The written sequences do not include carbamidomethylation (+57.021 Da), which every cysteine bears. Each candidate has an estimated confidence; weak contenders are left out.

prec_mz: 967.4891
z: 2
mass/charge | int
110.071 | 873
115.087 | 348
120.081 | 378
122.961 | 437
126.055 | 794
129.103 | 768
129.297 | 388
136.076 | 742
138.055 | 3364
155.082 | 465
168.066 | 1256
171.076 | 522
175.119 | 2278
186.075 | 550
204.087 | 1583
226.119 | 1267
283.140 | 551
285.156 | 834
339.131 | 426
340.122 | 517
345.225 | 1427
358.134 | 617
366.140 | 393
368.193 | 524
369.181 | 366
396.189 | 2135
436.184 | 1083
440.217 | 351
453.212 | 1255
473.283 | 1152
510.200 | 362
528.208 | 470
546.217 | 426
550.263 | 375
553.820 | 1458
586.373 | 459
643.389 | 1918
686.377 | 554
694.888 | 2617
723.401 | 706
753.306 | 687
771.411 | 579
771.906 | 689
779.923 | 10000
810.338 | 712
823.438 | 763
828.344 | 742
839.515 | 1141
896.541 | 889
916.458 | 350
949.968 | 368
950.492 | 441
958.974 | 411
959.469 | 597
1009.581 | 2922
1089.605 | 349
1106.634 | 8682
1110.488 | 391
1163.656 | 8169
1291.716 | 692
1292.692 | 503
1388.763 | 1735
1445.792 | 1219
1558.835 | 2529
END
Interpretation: GSSGSP(+15.99)GPQGPP(+15.99)GPVGLQGLR
Confidence in the match: 0.90
Calculated monoisotopic mass: 1932.9654 Da | Precursor error: -0.9 ppm | Bonds covered: 15 of 20 | Source protein: Collagen alpha-1(XVII) chain (COL17A1, Q9UMD9) | Position in protein: 668-688 | Organism: Homo sapiens | Measured neutral mass: 1932.964 Da | Order not shown by the fragments: G1-G4, P14-V15, G19-L20
Annotated peaks: {"175.119": "y1", "345.225": "y3", "473.283": "y4", "586.373": "y5", "643.389": "y6", "839.515": "y8", "896.541": "y9", "1009.581": "y10", "1106.634": "y11", "553.820": "y11++", "1163.656": "y12", "1291.716": "y13", "1388.763": "y14", "694.888": "y14++", "1445.792": "y15", "723.401": "y15++", "1558.835": "y16", "779.923": "y16++", "823.438": "y17++", "546.217": "b7", "828.344": "b10", "1089.605": "y11-NH3", "686.377": "y14-NH3++", "771.411": "y16-NH3++", "358.134": "b5-H2O", "528.208": "b7-H2O", "810.338": "b10-H2O", "958.974": "parent-NH3++", "155.082": "GP internal", "171.076": "P(+15.99)G internal", "226.119": "PQ internal", "283.140": "GPQ internal", "396.189": "P(+15.99)GPQ internal", "453.212": "P(+15.99)GPQG internal", "550.263": "P(+15.99)GPQGP internal", "771.906": "y16-NH3++ isotope", "959.469": "parent-NH3++ isotope"}

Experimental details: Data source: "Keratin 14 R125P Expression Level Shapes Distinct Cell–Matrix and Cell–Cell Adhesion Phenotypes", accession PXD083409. Sample origin: Homo sapiens. Recorded for this sample: material: integrin adhesion complexes from keratinocytes; time: 72 h culture; extract: DTBP-crosslinked integrin adhesion complex isolation, in-gel trypsin digestion. Protein digestion was performed with trypsin. Acquired on Q Exactive HF.